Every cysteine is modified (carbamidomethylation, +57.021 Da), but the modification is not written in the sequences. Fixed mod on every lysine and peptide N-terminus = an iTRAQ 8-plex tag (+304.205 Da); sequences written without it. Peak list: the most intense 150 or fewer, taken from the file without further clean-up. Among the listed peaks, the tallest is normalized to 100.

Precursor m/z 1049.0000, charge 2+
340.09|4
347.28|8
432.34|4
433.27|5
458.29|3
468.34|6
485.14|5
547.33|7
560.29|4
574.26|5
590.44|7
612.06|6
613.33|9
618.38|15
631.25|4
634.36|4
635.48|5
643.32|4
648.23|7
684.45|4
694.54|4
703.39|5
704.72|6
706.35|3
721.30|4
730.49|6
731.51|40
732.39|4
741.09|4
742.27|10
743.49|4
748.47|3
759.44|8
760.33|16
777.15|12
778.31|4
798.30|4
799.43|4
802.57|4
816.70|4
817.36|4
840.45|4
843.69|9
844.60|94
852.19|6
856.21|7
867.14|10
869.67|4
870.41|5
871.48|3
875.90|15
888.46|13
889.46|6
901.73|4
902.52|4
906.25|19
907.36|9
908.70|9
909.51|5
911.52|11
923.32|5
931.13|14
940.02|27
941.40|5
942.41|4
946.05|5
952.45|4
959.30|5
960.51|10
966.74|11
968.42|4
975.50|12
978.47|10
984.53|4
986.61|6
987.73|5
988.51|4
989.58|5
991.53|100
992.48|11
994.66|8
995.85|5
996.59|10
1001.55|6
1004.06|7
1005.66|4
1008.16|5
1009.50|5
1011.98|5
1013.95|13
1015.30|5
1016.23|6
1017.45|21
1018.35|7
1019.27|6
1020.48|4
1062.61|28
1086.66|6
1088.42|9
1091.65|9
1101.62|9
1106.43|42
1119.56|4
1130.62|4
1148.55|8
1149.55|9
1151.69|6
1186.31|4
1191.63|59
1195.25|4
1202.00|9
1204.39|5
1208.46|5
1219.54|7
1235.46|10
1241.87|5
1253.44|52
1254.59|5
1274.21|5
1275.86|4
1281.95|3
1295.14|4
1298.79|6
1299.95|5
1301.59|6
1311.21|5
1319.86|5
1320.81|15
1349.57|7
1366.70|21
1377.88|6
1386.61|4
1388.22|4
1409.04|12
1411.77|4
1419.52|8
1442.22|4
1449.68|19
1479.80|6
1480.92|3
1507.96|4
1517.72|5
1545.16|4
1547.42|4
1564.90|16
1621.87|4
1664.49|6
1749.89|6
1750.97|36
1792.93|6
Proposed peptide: QNALLFAEEEDGEAGAE, probability 99%
Elemental formula: C82[13C]7H137N22[15N]O35 | Monoisotopic mass: 2095.9853 Da | Precursor mass error: +0.1 ppm | Bonds covered: 13 of 16 | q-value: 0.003 | Precursor neutral mass: 2095.985 Da | Residues the ladder does not order: A14-E17
Assigned peaks:
347.28: y_4
648.23: y_7
777.15: y_8
906.25: y_9
1106.43: y_11
1253.44: y_12
1366.70: y_13
1479.80: y_14
433.27: b_1
547.33: b_2
618.38: b_3
731.51: b_4
844.60: b_5
991.53: b_6
1062.61: b_7
1191.63: b_8
1320.81: b_9
1449.68: b_10
1564.90: b_11
1621.87: b_12
1750.97: b_13
458.29: y_5-H2O
888.46: y_9-H2O
1017.45: y_10-H2O
1088.42: y_11-H2O
1235.46: y_12-H2O
590.44: a_3
703.39: a_4
732.39: b_4+i
778.31: y_8+i
889.46: y_9-H2O+i
907.36: y_9+i
992.48: b_6+i
1018.35: y_10-H2O+i
1254.59: y_12+i
1480.92: y_14+i

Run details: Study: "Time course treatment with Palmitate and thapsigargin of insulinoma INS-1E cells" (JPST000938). Organism of origin: Rattus rattus. Conditions of this sample: material: INS-1E insulinoma cells; strain: INS-1E. Digestion: trypsin. How were the spectra acquired? On LTQ Orbitrap Velos, using CID. The fragment scans are low resolution (about ±0.5 m/z).